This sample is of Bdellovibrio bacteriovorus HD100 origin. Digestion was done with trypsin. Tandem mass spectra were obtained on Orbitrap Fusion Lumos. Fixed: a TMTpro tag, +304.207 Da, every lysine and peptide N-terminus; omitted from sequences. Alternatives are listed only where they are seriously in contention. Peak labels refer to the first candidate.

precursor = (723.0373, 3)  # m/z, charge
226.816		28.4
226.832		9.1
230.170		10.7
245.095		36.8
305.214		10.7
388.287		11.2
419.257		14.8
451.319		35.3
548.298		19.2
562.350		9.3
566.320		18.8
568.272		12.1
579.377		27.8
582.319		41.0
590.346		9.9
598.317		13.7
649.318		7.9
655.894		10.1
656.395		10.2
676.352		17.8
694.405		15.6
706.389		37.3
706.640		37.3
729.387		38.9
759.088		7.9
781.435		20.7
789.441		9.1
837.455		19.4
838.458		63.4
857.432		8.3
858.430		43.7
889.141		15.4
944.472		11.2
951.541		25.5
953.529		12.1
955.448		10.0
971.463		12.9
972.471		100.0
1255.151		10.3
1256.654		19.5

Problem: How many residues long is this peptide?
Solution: 13 residues in total.

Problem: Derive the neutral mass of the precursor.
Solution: By the relation M = (m/z − 1.00728) × 3, M is 2166.090 Da.

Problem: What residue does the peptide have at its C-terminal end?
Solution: K = lysine.

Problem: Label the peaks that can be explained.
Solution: 245.095 [int(PM(+15.99))], 305.214 [intact tag], 419.257 [b(1)], 451.319 [y(1)], 562.350 [y(2)-NH3], 566.320 [y(8)-CH4SO²⁺], 579.377 [y(2)], 582.319 [b(2)], 598.317 [y(8)²⁺], 694.405 [y(3)], 729.387 [b(3)], 781.435 [y(4)], 838.458 [y(5)], 858.430 [b(4)], 944.472 [a(5)], 951.541 [y(6)], 955.448 [b(5)-NH3], 972.471 [b(5)]

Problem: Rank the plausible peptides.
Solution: NYFENPM(+15.99)IGSDQK - 99%

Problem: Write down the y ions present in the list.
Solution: y1, y2, y3, y4, y5, y6 and y8.